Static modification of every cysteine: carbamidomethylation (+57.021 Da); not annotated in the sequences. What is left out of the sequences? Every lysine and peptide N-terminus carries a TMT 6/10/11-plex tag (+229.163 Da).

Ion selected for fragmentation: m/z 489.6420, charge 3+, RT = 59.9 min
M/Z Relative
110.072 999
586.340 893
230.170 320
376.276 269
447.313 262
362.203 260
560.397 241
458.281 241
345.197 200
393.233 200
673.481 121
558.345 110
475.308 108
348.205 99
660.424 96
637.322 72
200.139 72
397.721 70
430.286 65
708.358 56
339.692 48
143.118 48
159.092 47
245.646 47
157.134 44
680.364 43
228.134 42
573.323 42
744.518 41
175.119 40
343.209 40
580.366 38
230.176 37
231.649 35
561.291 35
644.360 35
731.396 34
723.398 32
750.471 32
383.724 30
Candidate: DIQHAILAK (0.99)
PTMs: only the fixed ones | Chemical formula: C61[13C]8H117N15[15N]2O17 | Monoisotopic mass: 1465.9022 Da | Matched intensity: 74% | Backbone bonds with an ion: 8 of 8 | Protein match: 17-beta-hydroxysteroid dehydrogenase type 2 (HSD17B2, P37059) | Neutral mass: 1465.904 Da | Order not fixed by the main ion series: none
Ions assigned:
y1 +K: 376.276
y2 +A: 447.313
y3 +L: 560.397
y4 +I: 673.481
y5 +A: 744.518
b1 +D: 345.197
b2 +I: 458.281
b3 +Q: 586.340
b4 +H: 723.398
b4++: 362.203
b5++ +A: 397.721
a2: 430.286
a3: 558.345
imm H: 110.072
cleaved tag: 230.170

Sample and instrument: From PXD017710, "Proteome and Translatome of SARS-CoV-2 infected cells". The material is from Homo sapiens. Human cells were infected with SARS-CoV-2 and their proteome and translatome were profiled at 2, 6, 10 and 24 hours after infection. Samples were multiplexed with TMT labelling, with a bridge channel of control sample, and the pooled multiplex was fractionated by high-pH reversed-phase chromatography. Sample conditions: run type: fraction series; material: cells; fraction: 6. Protease for the digest: trypsin. Instrument used: Q Exactive HF. Fragmentation used: HCD.